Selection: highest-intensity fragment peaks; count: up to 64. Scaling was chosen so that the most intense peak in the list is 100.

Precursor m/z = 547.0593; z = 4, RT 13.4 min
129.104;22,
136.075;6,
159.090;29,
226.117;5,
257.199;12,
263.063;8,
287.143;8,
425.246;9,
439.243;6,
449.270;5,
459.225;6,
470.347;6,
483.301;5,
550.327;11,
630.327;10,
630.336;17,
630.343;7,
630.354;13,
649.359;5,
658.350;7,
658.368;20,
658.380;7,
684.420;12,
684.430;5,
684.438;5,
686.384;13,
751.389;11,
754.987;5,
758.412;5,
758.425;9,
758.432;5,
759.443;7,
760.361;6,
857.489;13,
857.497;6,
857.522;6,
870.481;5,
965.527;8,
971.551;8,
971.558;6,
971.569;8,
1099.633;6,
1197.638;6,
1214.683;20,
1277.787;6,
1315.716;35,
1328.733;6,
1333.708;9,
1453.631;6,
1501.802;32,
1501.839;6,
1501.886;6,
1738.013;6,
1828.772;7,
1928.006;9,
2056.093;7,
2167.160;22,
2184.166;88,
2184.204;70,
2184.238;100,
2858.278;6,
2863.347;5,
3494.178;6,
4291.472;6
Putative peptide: KKGIAWWTDKNVKFRNPP (confidence 99%)
Elemental formula: C103H157N29O24
Theoretical neutral mass: 2184.1956 Da
Mass error: +5.7 ppm
Explained intensity: 34%
Bonds covered: 10 of 17
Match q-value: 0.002
Source protein: Cell cycle control protein 50A (TMEM30A, Q9NV96)
Location: 201-218
Protein's organism: Homo sapiens
Observed mass: 2184.208 Da
Annotation:
m/z 630.34: y5
m/z 758.43: y6
m/z 857.50: y7
m/z 1099.63: y9
m/z 550.33: y9++
m/z 1315.72: y11
m/z 658.37: y11++
m/z 439.24: y11+++
m/z 1501.80: y12
m/z 751.39: y12++
m/z 686.38: y17+++
m/z 257.20: b2
m/z 129.10: b2++
m/z 684.42: b6
m/z 971.55: b8
m/z 1214.68: b10
m/z 1328.73: b11
m/z 649.36: y11-H2O++
m/z 1197.64: b10-NH3
m/z 459.23: int. TDKN
m/z 159.09: W immonium

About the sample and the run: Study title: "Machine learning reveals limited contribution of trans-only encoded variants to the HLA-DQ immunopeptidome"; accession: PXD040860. The sample comes from Homo sapiens. Sample conditions: run type: fraction series; material: HLA-homozygous B lymphoblastoid cells; medium: RPMI with 15% fetal bovine serum and sodium pyruvate; extract: HLA-DQ-bound peptides (SPVL3 antibody affinity eluate); fraction: RP-HPLC fraction 21. No digest: the peptides were measured without adding a protease. What were the spectra measured on? TripleTOF 5600.